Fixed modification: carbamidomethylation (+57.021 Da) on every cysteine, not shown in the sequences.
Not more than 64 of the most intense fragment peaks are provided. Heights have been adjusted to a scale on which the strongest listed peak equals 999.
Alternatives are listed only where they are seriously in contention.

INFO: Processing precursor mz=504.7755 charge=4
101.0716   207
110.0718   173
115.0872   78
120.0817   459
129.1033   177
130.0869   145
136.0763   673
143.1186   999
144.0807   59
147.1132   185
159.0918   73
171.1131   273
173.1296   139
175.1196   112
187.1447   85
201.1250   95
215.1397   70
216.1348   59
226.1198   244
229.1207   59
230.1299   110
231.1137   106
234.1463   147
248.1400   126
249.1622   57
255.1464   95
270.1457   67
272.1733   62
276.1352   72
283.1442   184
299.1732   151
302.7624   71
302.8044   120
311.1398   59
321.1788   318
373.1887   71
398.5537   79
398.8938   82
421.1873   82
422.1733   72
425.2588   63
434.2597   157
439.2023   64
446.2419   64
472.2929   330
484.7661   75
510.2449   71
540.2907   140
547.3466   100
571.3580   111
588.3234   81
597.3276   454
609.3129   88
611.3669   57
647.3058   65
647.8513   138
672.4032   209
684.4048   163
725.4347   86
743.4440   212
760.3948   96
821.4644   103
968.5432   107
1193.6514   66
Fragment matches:
* 147.1132 = y1 +K
* 234.1463 = y2 +S
* 321.1788 = y3 +S
* 434.2597 = y4 +L
* 547.3466 = y5 +L
* 684.4048 = y6 +H
* 821.4644 = y7 +H
* 968.5432 = y8 +F
* 484.7661 = y8^2+
* 1193.6514 = y10 +PQ
* 597.3276 = y10^2+
* 398.5537 = y10^3+
* 647.8513 = y11^2+ +T
* 171.1131 = b2 +GI
* 299.1732 = b3 +Q
* 446.2419 = b4 +F
* 609.3129 = b5 +Y
* 129.1033 = y1-H2O
* 130.0869 = y1-NH3
* 216.1348 = y2-H2O
* 540.2907 = y9-NH3^2+
* 588.3234 = y10-H2O^2+
* 143.1186 = a2
* 173.1296 = internal LS-CO
* 187.1447 = internal LT-CO
* 201.1250 = internal LS
* 215.1397 = internal LT
* 226.1198 = internal PQ
* 248.1400 = internal QF-CO
* 276.1352 = internal QF
* 283.1442 = internal FY-CO
* 311.1398 = internal FY
* 373.1887 = internal PQF
* 439.2023 = internal QFY
* 510.2449 = internal PQFH
* 647.3058 = internal PQFHH
* 760.3948 = internal PQFHHL
* 101.0716 = imm. Q
* 110.0718 = imm. H
* 120.0817 = imm. F
* 136.0763 = imm. Y
Best match: GIQFYLTPQFHHLLSSK - 0.99
Explained intensity: 75%
Cleavages seen: 14 of 16
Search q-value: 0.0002
Stretches of unproven order: G1-I2, P8-Q9

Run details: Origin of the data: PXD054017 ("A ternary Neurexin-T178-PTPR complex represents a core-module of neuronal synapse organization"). The study covers Mus musculus and Rattus norvegicus. The sample was digested using trypsin. Fragmentation technique: HCD.